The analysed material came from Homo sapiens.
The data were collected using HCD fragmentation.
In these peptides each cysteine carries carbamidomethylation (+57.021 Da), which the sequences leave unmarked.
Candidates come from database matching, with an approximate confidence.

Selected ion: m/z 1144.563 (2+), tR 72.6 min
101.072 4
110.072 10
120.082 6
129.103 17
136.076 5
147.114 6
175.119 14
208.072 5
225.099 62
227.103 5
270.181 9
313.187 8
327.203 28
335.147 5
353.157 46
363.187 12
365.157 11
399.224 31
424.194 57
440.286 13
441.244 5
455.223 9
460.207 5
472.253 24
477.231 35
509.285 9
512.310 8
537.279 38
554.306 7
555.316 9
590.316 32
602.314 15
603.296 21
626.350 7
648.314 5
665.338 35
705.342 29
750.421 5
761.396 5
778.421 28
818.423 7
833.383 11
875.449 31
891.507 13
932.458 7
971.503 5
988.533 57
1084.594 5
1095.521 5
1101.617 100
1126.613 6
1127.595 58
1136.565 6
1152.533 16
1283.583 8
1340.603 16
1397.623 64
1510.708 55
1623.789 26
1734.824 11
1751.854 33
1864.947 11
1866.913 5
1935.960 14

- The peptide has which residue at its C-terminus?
  Arginine, symbol R.

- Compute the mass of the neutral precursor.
  The value is 2287.111 Da, the product of (m/z − 1.00728) and 2.

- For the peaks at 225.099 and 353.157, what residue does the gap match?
  A residue mass of 128.059, that of glutamine (Q), matches the observed gap of 128.058.

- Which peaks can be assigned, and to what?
  immonium Q (101.072) | immonium H (110.072) | immonium Y (136.076) | y1 (175.119) | b2 (225.099) | internal-QAI (313.187) | b3-H2O (335.147) | b3 (353.157) | b4 (424.194) | internal-QAIQ (441.244) | y4-NH3 (455.223) | y4 (472.253) | a5 (509.285) | b5 (537.279) | y5 (603.296) | b6-NH3 (648.314) | b6 (665.338) | b7-NH3 (761.396) | b7 (778.421) | y7 (833.383) | b8 (891.507) | y8 (932.458) | b10-NH3 (988.533) | y9 (1095.521) | y10 (1152.533) | y11 (1283.583) | y12 (1340.603) | y13 (1397.623) | y14 (1510.708) | y15 (1623.789) | y16-NH3 (1734.824) | y16 (1751.854) | y17 (1864.947) | y18 (1935.960)

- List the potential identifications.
  - SHQAIQILGGMGYVTEMPAER	99%

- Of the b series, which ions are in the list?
  b2, b3, b4, b5, b6, b7 and b8.

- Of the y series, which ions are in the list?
  y1, y4, y5, y7, y8, y9, y10, y11, y12, y13, y14, y15, y16, y17 and y18.